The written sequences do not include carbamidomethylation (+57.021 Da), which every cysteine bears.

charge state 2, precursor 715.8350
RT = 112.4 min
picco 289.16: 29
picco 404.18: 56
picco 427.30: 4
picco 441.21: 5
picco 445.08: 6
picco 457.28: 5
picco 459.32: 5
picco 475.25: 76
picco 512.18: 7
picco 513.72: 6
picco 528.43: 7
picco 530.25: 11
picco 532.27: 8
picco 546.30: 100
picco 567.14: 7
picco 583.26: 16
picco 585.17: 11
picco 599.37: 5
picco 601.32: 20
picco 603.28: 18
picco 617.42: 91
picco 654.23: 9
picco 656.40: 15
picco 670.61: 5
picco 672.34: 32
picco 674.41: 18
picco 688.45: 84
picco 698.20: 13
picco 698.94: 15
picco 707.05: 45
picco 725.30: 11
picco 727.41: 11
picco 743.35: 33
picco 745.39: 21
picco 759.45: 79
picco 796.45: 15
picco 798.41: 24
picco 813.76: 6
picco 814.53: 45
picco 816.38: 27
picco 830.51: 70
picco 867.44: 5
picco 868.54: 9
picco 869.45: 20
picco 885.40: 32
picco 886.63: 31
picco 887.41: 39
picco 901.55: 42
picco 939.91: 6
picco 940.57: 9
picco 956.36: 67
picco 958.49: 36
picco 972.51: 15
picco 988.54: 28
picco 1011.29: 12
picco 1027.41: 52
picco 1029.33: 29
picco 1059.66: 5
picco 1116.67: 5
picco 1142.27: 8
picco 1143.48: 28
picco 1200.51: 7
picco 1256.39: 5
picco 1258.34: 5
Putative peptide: GGESGAAAAAAAAADGGR
Certainty: 60%
Lower-ranked matches: GGDSAAAAAAAAAADGGR, 30%
Neutral mass: 1429.655 Da
Ion assignments (best match):
289.16: y3
404.18: y4
441.21: b6-H2O
457.28: y5-H2O
459.32: b6
475.25: y5
512.18: b7-H2O
528.43: y6-H2O
530.25: b7
546.30: y6
583.26: b8-H2O
599.37: y7-H2O
601.32: b8
617.42: y7
654.23: b9-H2O
672.34: b9
688.45: y8
707.05: precursor-H2O^2
725.30: b10-H2O
743.35: b10
759.45: y9
796.45: b11-H2O
814.53: b11
830.51: y10
867.44: b12-H2O
885.40: b12
901.55: y11
956.36: b13
972.51: y12
1027.41: b14
1256.39: b17

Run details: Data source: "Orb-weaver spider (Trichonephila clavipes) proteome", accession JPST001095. Sample: Trichonephila clavipes. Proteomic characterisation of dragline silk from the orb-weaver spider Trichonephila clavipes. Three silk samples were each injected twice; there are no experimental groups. Recorded for this sample: material: dragline silk. enzyme=trypsin. Acquisition was done on LTQ Orbitrap. MS2 resolution: low (0.5 m/z tolerance).